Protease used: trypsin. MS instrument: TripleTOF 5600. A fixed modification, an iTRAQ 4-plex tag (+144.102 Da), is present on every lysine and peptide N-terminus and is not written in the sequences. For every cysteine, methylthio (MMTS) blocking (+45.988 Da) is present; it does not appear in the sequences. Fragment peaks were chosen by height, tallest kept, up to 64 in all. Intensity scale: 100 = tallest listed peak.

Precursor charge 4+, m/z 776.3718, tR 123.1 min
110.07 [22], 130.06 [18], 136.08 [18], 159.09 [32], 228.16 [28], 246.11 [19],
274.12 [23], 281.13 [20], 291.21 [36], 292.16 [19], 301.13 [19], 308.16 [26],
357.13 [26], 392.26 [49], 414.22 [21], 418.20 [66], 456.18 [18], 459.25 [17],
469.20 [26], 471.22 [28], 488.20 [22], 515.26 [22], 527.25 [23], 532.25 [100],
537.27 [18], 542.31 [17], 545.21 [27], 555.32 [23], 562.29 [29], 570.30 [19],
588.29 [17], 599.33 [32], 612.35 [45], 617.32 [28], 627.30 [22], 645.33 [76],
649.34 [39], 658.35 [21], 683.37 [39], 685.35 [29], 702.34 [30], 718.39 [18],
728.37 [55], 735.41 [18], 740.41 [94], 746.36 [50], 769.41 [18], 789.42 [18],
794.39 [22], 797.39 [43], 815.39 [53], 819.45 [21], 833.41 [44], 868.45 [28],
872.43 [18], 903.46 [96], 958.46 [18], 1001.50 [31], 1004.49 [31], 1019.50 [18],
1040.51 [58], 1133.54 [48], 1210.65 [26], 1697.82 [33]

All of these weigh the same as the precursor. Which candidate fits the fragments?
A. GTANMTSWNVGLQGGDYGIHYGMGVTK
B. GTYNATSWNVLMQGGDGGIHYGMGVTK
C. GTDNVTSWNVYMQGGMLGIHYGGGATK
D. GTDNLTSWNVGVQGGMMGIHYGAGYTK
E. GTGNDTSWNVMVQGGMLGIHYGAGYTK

Option: D; peptide: GTDNLTSWNVGVQGGMMGIHYGAGYTK.

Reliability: confident
Explained peaks: {"imm H": 110.07, "imm Y": 136.08, "imm W": 159.09, "internal SW": 274.12, "y1": 291.21, "internal WN": 301.13, "y2": 392.26, "b3": 418.20, "b4": 532.25, "y3": 555.32, "y4": 612.35, "b5": 645.33, "b6-H2O": 728.37, "y6": 740.41, "b7-H2O": 815.39, "b7": 833.41, "y7": 903.46, "b8-H2O": 1001.50, "b8": 1019.50, "y8": 1040.51, "b9": 1133.54, "y10": 1210.65, "y15-NH3": 1697.82}